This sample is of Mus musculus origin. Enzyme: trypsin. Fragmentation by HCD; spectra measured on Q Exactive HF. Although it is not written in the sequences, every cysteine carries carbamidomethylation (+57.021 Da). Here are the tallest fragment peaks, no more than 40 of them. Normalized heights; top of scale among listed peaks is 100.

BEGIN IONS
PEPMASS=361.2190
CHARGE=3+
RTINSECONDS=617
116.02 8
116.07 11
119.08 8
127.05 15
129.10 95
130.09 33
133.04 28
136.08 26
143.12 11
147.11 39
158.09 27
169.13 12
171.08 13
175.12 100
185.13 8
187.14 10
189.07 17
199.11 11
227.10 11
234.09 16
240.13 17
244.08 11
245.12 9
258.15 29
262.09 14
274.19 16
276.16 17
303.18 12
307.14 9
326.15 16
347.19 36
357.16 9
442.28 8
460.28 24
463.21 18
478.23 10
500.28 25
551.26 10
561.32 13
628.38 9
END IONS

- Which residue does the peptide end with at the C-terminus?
  Arginine, i.e. R.

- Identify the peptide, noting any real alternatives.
  KVPEKPEVR
Conf.: very high, 99%

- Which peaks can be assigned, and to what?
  [(158.09, "y1-NH3"), (175.12, "y1"), (274.19, "y2"), (500.28, "y4"), (628.38, "y5")]

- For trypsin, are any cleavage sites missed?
  Yes: after K1 (1 in all).

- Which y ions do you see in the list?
  y1, y2, y4 and y5.